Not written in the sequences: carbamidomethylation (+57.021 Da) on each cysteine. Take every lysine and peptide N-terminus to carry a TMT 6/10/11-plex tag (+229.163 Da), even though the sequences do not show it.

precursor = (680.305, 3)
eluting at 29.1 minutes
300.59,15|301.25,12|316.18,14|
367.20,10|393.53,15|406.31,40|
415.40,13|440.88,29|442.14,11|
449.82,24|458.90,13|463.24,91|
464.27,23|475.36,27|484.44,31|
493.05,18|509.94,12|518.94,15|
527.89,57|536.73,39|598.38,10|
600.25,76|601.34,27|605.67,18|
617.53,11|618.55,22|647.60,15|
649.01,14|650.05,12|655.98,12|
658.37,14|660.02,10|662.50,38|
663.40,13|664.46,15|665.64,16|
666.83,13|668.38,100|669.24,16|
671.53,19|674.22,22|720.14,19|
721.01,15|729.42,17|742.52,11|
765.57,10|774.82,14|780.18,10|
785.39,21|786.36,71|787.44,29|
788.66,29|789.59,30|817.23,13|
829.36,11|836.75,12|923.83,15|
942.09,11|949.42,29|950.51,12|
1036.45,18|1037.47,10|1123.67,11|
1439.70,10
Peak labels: 406.31: y4+ | 463.24: y5+ +G | 600.25: y6+ +H | 729.42: y7+ +Q[Deamidated] | 786.36: y8+ +G | 949.42: y9+ +Y | 475.36: y9++ | 1036.45: y10+ +S | 518.94: y10++ | 605.67: y12++ +SS | 836.75: y18++ | 367.20: b1+ +H | 598.38: b4+ +GSS | 742.52: b6+ +SG | 829.36: b7+ +S | 415.40: b7++ | 458.90: b8++ +S | 655.98: b12++ | 1439.70: b13+ +Q[Deamidated] | 817.23: b15++ +HG | 536.73: b10-H2O++ | 464.27: y5+ isotope | 601.34: y6+ isotope | 787.44: y8+ isotope | 950.51: y9+ isotope | 1037.47: y10+ isotope
Best match: HGSSSGSSSSYGQ[Deamidated]HGSGSR
Reliability: 0.98
Lower-ranked matches: -
Share of listed intensity explained: 46%; Bonds covered: 12 of 18; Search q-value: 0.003; Protein: Hornerin (HRNR, Q86YZ3); Measured neutral mass: 2037.893 Da; Stretches of unproven order: G2-S4, S5-G6, S16-R19

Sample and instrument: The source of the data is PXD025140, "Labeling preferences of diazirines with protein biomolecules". The sample analysed here came from Homo sapiens. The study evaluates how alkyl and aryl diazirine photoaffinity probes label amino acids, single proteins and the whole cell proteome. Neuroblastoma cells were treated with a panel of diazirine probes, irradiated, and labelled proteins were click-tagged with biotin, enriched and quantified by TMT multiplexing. The sample: strain: SK-N-SH; material: cells; extract: streptavidin enrichment of probe-labelled proteins, tryptic peptides; fraction: fraction 1. Protein digestion was performed with trypsin. Fragmentation by CID; spectra measured on Orbitrap Fusion. Fragment tolerance: 0.5 m/z.